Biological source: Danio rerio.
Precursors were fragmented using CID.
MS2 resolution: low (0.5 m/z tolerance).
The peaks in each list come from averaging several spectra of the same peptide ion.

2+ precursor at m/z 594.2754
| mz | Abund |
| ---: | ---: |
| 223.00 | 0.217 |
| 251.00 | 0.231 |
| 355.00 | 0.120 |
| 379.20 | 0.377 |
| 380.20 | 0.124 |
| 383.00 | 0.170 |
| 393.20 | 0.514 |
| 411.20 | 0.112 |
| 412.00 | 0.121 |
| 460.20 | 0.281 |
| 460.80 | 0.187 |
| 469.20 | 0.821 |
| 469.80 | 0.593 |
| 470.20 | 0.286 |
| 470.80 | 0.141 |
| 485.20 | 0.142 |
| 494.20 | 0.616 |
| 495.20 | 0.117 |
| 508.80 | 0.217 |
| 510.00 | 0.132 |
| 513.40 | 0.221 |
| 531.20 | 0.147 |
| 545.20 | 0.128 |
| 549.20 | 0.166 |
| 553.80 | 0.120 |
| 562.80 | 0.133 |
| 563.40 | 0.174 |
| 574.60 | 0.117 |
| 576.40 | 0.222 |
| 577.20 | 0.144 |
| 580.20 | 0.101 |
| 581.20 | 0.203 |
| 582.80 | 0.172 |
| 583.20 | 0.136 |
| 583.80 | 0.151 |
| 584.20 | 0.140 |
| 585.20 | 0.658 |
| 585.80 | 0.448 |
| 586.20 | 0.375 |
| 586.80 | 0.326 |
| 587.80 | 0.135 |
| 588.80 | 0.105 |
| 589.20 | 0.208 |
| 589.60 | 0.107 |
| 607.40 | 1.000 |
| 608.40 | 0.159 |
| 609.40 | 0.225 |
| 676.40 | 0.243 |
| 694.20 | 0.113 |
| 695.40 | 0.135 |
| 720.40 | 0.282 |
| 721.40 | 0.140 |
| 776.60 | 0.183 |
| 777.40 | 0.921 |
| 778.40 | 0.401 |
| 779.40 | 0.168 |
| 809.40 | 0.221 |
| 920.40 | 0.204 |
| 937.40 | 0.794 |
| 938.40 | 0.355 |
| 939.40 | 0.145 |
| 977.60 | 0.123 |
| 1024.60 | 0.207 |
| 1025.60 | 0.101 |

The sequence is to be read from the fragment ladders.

For the precursor at m/z 594.2754 in charge state 2+, the neutral mass is 1186.536 Da.

y ladder (C-terminus first), start = water + proton (19.018):
y? 379.20: +360.18 = a gap, left open
y? 494.20: +115.00 = D
y? 607.40: +113.20 = L/I
y? 720.40: +113.00 = L/I
y? 777.40: +57.00 = G
y? 937.40: +160.00 = possibly C + G
y? 1024.60: +87.20 = S
From the last y ion to the whole peptide (MH+): 162.94 = Y

b series, read from the N-terminus, starting from a proton (1.007):
b2 251.00: +249.99 = possibly C + F, or C + M(+15.99), or H + L/I, or S + Y
b? 411.20: +160.20 = possibly C + G
b? 581.20: +170.00 = possibly A + V, or G + L/I
b? 809.40: +228.20 = possibly D + L/I, or E + V, or M + P, or N + N
From: last b ion; to: whole peptide (MH+ - H2O); difference: 360.13 = a gap, left open

These singly charged ions give only part of the sequence: YS<gap 160.20>GLLD<gap 360.18>. Leu and Ile weigh the same, so both are written L.

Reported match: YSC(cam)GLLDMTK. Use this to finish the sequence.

The gap of 160.20 is C(cam), calculated 160.031.
The gap of 360.18 is MTK, calculated 360.183.
Its calculated mass is 1186.536 Da, and the precursor gives 1186.536.

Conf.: confident
Fragment assignments: 223.00 is a_2, 251.00 is b_2, 379.20 is y_3, 380.20 is y_3 isotope, 393.20 is b_3-18, 411.20 is b_3, 469.20 is y_8^2, 494.20 is y_4, 495.20 is y_4 isotope, 581.20 is b_5, 585.20 is parent-18^2, 607.40 is y_5, 608.40 is y_5 isotope, 676.40 is b_6-18, 720.40 is y_6, 721.40 is y_6 isotope, 777.40 is y_7, 778.40 is y_7 isotope, 809.40 is b_7, 920.40 is y_8-17, 937.40 is y_8, 938.40 is y_8 isotope, 1024.60 is y_9, 1025.60 is y_9 isotope